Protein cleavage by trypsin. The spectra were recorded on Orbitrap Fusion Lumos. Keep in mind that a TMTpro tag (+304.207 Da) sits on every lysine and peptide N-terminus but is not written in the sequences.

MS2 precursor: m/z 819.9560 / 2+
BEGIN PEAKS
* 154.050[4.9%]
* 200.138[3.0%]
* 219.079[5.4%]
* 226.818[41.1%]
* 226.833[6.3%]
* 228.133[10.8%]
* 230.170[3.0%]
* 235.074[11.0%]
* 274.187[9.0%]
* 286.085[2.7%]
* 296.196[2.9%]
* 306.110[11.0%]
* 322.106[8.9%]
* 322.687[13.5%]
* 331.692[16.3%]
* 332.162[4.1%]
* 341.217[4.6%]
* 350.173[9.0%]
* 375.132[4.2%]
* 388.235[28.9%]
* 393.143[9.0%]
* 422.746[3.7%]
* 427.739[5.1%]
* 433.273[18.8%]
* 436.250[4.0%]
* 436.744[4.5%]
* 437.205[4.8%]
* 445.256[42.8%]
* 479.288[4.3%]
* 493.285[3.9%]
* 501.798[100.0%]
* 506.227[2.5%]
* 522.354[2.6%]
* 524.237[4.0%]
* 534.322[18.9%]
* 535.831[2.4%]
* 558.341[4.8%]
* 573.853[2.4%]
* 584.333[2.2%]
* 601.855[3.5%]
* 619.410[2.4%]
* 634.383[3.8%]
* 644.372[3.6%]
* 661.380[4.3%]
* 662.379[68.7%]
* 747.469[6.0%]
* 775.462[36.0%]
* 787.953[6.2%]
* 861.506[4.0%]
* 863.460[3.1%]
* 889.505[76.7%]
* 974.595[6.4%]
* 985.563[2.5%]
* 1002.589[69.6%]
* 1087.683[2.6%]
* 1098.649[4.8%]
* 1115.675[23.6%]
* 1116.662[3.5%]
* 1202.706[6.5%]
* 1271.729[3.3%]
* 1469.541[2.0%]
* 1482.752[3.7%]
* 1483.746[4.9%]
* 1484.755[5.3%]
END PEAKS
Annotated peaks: 350.173 (y3 +M(+15.99)AI), 437.205 (y4 +S), 524.237 (y5 +S), 433.273 (b1 +Q), 534.322 (b2 +T), 662.379 (b3 +Q), 775.462 (b4 +I), 889.505 (b5 +N), 1002.589 (b6 +L), 1115.675 (b7 +L), 1202.706 (b8 +S), 332.162 (y3-18), 506.227 (y5-18), 644.372 (b3-18), 985.563 (b6-17), 1098.649 (b7-17), 1271.729 (b9-18), 634.383 (a3), 747.469 (a4), 861.506 (a5), 974.595 (a6), 1087.683 (a7), 787.953 (p-64^2), 200.138 (IN-28 internal), 219.079 (M(+15.99)A internal), 228.133 (IN internal), 235.074 (SM(+15.99) internal), 306.110 (SM(+15.99)A internal), 322.106 (SSM(+15.99) internal), 341.217 (INL internal), 393.143 (SSM(+15.99)A internal)
Sequence: QTQINLLSSM(+15.99)AI - 0.80; or QTQINLLSSM(+15.99)AL - 0.20
Neutral mass: 1637.897 Da